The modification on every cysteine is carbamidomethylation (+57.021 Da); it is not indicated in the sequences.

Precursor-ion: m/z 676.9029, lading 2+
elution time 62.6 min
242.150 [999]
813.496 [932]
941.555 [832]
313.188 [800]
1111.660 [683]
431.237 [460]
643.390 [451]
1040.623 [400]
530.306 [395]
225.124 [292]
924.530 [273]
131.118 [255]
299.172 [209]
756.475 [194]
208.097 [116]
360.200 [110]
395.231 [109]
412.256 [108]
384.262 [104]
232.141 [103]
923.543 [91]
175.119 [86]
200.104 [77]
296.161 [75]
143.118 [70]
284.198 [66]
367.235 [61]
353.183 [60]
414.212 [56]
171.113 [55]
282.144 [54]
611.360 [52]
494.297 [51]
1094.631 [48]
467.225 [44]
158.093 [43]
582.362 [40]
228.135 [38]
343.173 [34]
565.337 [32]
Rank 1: LQAVQGLLVAQGR
Confidence: firm, 99%
PTMs: none; Monoisotopic mass: 1351.7936 Da; Precursor mass error: -1.7 ppm; Matched intensity: 90%; Bond coverage: 11 of 12; Taxon: Homo sapiens; Measured neutral mass: 1351.791 Da; Residues the ladder does not order: L1-Q2
What each peak is:
m/z 175.12: y1
m/z 232.14: y2
m/z 360.20: y3
m/z 431.24: y4
m/z 530.31: y5
m/z 643.39: y6
m/z 756.48: y7
m/z 813.50: y8
m/z 941.56: y9
m/z 1040.62: y10
m/z 1111.66: y11
m/z 242.15: b2
m/z 313.19: b3
m/z 412.26: b4
m/z 158.09: y1-NH3
m/z 343.17: y3-NH3
m/z 414.21: y4-NH3
m/z 924.53: y9-NH3
m/z 1094.63: y11-NH3
m/z 225.12: b2-NH3
m/z 296.16: b3-NH3
m/z 395.23: b4-NH3
m/z 384.26: a4
m/z 143.12: int(AV-CO)
m/z 171.11: int(AV)
m/z 200.10: int(QA)
m/z 228.14: int(VQ)
m/z 284.20: int(GLL)
m/z 299.17: int(QAV)

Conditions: The sample derives from Homo sapiens. The technique used to fragment the peptides was HCD.